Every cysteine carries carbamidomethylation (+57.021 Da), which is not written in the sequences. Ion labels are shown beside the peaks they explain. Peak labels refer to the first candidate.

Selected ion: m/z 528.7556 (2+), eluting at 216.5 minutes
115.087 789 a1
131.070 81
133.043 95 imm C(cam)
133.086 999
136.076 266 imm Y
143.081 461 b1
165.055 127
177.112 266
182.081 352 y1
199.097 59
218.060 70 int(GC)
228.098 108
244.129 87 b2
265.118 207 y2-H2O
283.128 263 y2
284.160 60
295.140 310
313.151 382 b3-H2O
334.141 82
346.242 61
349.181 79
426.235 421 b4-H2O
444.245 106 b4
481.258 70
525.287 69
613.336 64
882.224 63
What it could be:
1. (carb)-VTSLLGCTY: fairly high
PTMs: carbamylation on the N-terminus; Error: +0.9 ppm; Share of listed intensity explained: 58%; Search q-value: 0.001; Protein: Hemopexin (EGK_06541, G7NE15); Species: Macaca mulatta; Stretches of unproven order: S3-L4, L5-C7

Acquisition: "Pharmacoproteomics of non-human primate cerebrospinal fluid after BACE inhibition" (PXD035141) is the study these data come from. The sample comes from Macaca mulatta. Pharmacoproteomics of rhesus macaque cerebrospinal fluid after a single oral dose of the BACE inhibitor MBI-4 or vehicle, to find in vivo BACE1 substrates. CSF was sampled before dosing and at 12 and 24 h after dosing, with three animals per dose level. Conditions of this sample: material: cerebrospinal fluid. The digesting enzyme was trypsin. MS/MS on Q Exactive, fragmentation by HCD.